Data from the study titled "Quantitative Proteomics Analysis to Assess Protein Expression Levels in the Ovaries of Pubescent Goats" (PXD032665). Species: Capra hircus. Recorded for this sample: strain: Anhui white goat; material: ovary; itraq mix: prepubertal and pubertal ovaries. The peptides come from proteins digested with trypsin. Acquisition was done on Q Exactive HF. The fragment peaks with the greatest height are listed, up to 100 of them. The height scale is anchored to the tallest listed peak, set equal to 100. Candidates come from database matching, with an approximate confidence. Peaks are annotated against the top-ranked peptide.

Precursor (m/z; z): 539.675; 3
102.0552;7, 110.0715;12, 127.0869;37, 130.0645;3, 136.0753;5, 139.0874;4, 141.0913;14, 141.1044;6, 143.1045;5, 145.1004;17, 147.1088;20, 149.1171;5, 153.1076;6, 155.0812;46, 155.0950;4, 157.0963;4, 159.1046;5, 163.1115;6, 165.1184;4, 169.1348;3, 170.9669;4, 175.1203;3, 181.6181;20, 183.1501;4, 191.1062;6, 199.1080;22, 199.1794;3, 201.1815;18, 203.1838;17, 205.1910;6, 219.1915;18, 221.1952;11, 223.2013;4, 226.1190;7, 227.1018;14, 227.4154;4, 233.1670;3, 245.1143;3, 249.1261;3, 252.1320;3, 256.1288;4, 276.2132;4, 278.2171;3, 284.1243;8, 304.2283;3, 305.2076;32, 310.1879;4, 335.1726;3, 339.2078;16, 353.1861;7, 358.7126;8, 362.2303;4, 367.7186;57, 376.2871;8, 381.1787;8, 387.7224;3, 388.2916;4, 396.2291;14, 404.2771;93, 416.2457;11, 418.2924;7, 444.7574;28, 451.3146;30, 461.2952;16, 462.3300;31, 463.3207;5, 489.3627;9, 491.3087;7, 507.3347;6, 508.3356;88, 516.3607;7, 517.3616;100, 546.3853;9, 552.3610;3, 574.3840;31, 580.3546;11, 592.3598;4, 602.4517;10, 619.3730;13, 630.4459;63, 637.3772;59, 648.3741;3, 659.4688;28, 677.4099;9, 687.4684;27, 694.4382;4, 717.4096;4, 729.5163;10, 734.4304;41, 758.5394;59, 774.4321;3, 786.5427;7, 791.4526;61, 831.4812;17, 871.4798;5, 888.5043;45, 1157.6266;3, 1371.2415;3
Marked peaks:
| m/z | ion |
|---|---|
| 451.3146 | y1 |
| 637.3772 | y2 |
| 734.4304 | y3 |
| 367.7186 | y3(2+) |
| 791.4526 | y4 |
| 396.2291 | y4(2+) |
| 888.5043 | y5 |
| 444.7574 | y5(2+) |
| 404.2771 | b1 |
| 517.3616 | b2 |
| 630.4459 | b3 |
| 729.5163 | b4 |
| 619.3730 | y2-H2O |
| 310.1879 | y2-H2O(2+) |
| 717.4096 | y3-NH3 |
| 358.7126 | y3-H2O(2+) |
| 774.4321 | y4-NH3 |
| 871.4798 | y5-NH3 |
| 376.2871 | a1 |
| 489.3627 | a2 |
| 602.4517 | a3 |
| 127.0869 | int(PG-CO) |
| 155.0812 | int(PG) |
| 252.1320 | int(PGP) |
| 256.1288 | int(PE[Carbamidomethyl]-CO) |
| 284.1243 | int(PE[Carbamidomethyl]) |
Sequence: [iTRAQ8plex]-VLLVPGPE[Carbamidomethyl]K[iTRAQ8plex], favoured, 75%